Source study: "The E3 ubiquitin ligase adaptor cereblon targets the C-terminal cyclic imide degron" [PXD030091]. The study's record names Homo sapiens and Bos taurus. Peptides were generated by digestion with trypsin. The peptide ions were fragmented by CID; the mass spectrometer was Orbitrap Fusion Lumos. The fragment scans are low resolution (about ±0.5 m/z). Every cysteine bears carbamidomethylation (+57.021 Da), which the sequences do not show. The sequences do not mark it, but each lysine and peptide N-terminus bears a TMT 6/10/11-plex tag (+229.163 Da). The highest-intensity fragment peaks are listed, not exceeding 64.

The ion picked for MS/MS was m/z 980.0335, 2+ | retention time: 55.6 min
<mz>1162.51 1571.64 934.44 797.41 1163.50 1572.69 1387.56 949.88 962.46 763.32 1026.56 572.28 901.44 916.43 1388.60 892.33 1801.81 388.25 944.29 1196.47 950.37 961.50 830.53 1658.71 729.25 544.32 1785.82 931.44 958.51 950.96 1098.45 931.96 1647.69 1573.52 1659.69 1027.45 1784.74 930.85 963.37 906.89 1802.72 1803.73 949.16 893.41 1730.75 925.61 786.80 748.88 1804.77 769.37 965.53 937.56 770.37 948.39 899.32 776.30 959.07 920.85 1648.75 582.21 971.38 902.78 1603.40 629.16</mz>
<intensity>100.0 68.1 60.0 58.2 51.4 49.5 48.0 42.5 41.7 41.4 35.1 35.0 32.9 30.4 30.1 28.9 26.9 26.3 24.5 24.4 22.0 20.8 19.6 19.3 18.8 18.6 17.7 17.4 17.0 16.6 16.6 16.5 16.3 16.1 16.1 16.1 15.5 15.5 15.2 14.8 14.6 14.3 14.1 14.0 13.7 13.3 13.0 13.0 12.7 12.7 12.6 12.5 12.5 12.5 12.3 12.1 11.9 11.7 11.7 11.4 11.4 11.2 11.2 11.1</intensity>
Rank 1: ASPSPQPSSQPLQIHR
Certainty: 90%
Molecular formula: C82[13C]4H140N25[15N]O26
Calculated monoisotopic mass: 1958.0537 Da
Precursor mass error: -0.6 ppm
Matched intensity: 45%
Bond coverage: 7 of 15
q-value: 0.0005
Neutral mass: 1958.052 Da
Assigned peaks: 1162.51 -> y10 | 1571.64 -> y14 | 797.41 -> b6 | 1163.50 -> y10 iso1 | 1572.69 -> y14 iso1 | 1387.56 -> y12 | 763.32 -> y6 | 572.28 -> b4 | 1388.60 -> y12 iso1 | 388.25 -> b2 | 1196.47 -> b10 | 961.50 -> y8-17 | 1658.71 -> y15 | 544.32 -> a4 | 1785.82 -> b15 iso1 | 1647.69 -> b14 | 1659.69 -> y15 iso1 | 1784.74 -> b15 | 769.37 -> a6 | 1648.75 -> b14 iso1